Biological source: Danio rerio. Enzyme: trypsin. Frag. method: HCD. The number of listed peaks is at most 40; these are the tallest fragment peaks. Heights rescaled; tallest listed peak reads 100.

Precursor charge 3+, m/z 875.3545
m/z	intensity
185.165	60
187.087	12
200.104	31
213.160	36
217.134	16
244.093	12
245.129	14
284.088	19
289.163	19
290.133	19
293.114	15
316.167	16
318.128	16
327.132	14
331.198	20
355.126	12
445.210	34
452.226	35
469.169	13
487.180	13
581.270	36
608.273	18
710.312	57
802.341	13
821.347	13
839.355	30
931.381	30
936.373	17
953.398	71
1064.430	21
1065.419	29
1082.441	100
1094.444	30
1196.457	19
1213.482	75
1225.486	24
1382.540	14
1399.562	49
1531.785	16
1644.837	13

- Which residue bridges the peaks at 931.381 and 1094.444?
  The observed gap, 163.063, agrees with the residue mass of tyrosine (Y), 163.063.

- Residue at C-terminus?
  Arginine [R].

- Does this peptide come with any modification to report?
  The answer is no.

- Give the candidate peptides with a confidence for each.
  EGDANPFAEYMWMENEEEYNR
Est. probability: 99%

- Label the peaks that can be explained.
  217.13 [internal-PF-CO], 244.09 [internal-EN], 245.13 [internal-PF], 284.09 [b3-H2O], 289.16 [y2], 290.13 [internal-MW-CO], 293.11 [internal-EY], 316.17 [internal-PFA], 318.13 [internal-MW], 355.13 [b4-H2O], 445.21 [internal-PFAE], 452.23 [y3], 469.17 [b5-H2O], 487.18 [b5], 581.27 [y4], 608.27 [internal-PFAEY], 710.31 [y5], 802.34 [b8], 821.35 [y6-H2O], 839.36 [y6], 931.38 [b9], 936.37 [y7-NH3], 953.40 [y7], 1064.43 [y8-H2O], 1065.42 [y8-NH3], 1082.44 [y8], 1094.44 [b10], 1196.46 [y9-NH3], 1213.48 [y9], 1225.49 [b11], 1382.54 [y10-NH3], 1399.56 [y10]